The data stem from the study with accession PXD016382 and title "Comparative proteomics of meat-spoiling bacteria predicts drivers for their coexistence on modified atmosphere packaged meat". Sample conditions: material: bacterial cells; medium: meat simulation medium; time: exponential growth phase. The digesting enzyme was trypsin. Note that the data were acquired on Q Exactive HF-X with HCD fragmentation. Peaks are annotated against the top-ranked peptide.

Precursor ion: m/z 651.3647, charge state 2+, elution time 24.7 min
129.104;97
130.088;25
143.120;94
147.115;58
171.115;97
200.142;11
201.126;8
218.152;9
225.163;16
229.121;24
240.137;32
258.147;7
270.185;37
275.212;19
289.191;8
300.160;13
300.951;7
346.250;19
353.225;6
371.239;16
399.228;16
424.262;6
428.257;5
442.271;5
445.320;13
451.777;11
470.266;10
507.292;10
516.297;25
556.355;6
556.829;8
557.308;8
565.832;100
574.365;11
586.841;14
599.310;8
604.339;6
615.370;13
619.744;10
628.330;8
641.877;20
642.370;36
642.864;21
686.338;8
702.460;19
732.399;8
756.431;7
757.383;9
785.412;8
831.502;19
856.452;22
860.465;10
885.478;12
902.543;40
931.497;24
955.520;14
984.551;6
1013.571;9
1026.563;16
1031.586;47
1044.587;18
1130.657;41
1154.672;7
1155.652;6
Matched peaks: [(147.115, "y1 +K"), (218.152, "y2 +A"), (289.191, "y3 +A"), (604.339, "y6 +SEV"), (732.399, "y7 +Q"), (860.465, "y8 +Q"), (931.497, "y9 +A"), (1044.587, "y10 +L"), (586.841, "y11++ +K"), (258.147, "b2 +EK"), (371.239, "b3 +L"), (442.271, "b4 +A"), (129.104, "y1-H2O"), (130.088, "y1-NH3"), (200.142, "y2-H2O"), (201.126, "y2-NH3"), (1026.563, "y10-H2O"), (1154.672, "y11-H2O"), (1155.652, "y11-NH3"), (240.137, "b2-H2O"), (353.225, "b3-H2O"), (424.262, "b4-H2O"), (300.160, "internal-EVA")]
Ranked matches:
- EKLAQQSEVAAK - 99%
Mods: none; Chemical formula: C55H96N16O20; Mass error: +12.4 ppm; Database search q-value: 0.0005; Source protein: DNA-binding response regulator (CKN69_10505, A0A7Z8G3W3); Observed mass: 1300.715 Da; Order not shown by the fragments: S7-V9